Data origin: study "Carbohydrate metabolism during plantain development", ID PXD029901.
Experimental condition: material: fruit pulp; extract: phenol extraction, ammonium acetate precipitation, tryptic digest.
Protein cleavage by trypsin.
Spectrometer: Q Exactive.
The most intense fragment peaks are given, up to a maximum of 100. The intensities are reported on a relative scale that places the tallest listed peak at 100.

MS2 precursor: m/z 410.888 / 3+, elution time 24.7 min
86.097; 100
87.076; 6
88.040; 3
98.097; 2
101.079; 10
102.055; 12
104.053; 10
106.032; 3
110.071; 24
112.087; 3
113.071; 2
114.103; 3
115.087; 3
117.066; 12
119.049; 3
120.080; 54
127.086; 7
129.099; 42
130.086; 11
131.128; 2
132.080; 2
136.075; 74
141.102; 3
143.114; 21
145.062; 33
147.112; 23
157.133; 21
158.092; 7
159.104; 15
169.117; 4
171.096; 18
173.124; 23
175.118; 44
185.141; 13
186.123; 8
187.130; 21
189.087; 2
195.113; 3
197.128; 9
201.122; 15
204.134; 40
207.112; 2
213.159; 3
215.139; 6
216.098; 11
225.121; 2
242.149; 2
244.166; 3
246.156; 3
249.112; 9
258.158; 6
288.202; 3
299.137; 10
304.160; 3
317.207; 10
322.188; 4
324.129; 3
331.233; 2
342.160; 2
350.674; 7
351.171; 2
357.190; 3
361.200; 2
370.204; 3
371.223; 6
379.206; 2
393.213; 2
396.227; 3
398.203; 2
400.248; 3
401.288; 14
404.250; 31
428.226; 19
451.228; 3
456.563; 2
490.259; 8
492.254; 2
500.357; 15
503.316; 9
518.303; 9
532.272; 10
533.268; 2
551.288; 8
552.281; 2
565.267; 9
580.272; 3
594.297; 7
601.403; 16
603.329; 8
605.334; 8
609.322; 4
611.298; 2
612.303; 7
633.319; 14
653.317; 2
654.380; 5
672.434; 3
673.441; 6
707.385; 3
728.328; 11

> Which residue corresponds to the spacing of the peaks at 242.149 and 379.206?
Delta = 137.057; match: histidine (H) (residue mass 137.059).

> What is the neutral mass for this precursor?
The expression (m/z − 1.00728) × 3 evaluates to 1229.642 Da.

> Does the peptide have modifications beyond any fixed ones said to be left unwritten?
The answer is no.

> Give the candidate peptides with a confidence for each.
LQHGEYVSLGK [99%]

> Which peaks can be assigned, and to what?
86.097	imm(L/I)
102.055	imm(E)
110.071	imm(H)
130.086	y1-NH3
136.075	imm(Y)
147.112	y1
186.123	y2-H2O
204.134	y2
225.121	b2-NH3
242.149	b2
324.129	HGE internal
361.200	b3-H2O
379.206	b3
404.250	y4
503.316	y5
565.267	b5
728.328	b6

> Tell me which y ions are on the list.
y1, y2, y4 and y5.

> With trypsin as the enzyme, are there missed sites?
Missed sites: 0.

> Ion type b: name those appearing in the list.
b2, b3, b5 and b6.